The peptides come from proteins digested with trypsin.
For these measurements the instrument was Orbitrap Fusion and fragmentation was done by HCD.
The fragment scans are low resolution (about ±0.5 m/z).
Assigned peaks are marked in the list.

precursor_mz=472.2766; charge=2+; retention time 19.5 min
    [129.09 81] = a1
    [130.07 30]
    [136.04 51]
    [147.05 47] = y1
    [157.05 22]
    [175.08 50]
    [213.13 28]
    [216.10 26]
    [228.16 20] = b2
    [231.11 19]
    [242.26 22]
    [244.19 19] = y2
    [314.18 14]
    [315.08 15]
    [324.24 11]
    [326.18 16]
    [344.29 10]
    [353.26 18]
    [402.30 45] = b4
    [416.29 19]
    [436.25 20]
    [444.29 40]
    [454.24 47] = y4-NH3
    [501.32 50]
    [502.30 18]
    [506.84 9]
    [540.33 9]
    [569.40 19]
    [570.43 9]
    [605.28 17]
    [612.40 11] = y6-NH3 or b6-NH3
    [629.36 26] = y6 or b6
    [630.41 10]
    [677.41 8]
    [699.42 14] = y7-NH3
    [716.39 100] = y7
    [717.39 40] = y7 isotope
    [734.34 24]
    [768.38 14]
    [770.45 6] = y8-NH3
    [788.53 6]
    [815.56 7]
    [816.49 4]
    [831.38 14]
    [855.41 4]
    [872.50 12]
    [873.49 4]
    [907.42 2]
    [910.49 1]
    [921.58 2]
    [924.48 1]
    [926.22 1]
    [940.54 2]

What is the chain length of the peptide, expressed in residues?
Peptide length = 9 residues.

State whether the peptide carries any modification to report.
None to report.

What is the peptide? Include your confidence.
- RASSARAPK | 0.99